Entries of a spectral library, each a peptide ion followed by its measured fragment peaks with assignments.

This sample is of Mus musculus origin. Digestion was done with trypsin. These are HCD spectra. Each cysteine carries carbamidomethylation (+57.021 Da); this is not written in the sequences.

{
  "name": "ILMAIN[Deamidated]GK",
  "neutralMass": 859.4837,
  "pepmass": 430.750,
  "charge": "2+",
  "mz": [69.071, 70.066, 72.082, 74.061, 84.081, 86.097, 97.150, 102.055, 104.053, 110.072, 120.081, 129.102, 130.086, 136.076, 141.102, 143.118, 147.113, 159.076, 169.134, 171.113, 173.129, 175.090, 175.119, 186.123, 187.144, 199.181, 203.085, 204.134, 217.137, 227.175, 244.167, 245.132, 260.198, 283.142, 301.151, 302.135, 316.169, 319.161, 414.235, 485.272, 503.284, 616.314, 634.323, 747.409],
  "intensity": [242, 744, 399, 144, 453, 10000, 196, 148, 409, 221, 234, 556, 252, 209, 112, 297, 479, 119, 179, 181, 238, 186, 185, 171, 135, 2979, 487, 1455, 194, 1103, 114, 210, 127, 111, 260, 131, 354, 1927, 246, 113, 550, 212, 840, 252],
  "ann": ["", "", "", "", "immonium K-NH3", "immonium L/I", "", "", "immonium M", "", "", "y(1)-H2O", "y(1)-NH3", "", "", "", "y(1)", "", "", "", "", "internal MA-CO", "", "y(2)-H2O", "", "a(2)", "internal MA", "y(2)", "internal LM-CO", "b(2)", "", "internal LM", "", "", "y(3)-H2O", "y(3)-NH3", "internal LMA", "y(3)", "y(4)-H2O", "", "y(5)", "", "y(6)", "y(7)"]
}
Match probability: 99%